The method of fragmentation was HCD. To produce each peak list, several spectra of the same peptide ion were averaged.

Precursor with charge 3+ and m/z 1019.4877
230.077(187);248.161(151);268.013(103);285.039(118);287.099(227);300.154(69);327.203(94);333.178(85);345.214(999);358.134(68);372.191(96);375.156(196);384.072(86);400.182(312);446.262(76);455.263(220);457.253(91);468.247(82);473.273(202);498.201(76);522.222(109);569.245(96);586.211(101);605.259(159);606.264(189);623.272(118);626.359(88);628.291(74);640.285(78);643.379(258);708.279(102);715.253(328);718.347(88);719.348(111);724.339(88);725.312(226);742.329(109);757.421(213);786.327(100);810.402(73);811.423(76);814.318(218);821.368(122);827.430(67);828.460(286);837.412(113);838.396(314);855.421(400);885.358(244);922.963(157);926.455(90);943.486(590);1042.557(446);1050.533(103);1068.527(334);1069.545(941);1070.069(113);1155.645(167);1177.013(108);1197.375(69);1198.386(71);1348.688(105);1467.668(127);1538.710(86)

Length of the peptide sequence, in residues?
It contains 29 residues.

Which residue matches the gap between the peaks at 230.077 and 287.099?
Observed difference: 57.022. Matching residue: glycine (G). Residue mass: 57.021.

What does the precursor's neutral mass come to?
Neutral mass: 3055.441 Da; formula: (m/z − 1.00728) × 3.

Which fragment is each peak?
230.077 b2
248.161 y2
287.099 b3
300.154 EVA internal
327.203 y3-H2O
345.214 y3
358.134 DANG internal
372.191 a4
400.182 b4
455.263 y4-H2O
473.273 y4
628.291 b6
643.379 y6
725.312 b7-NH3
757.421 y7
827.430 a8
828.460 y8
837.412 b8-H2O
838.396 b8-NH3
855.421 b8
926.455 y9-NH3
943.486 y9
1042.557 y10
1155.645 y11

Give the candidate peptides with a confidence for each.
NDGLIDNLPQGC(+57.02)CVEVACLVDANGIQPTK
How sure: high

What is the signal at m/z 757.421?
Identity of m/z 757.421: y7 - the last 7 residues (NGIQPTK), charge 1+.

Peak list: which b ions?
b2, b3, b4, b6 and b8.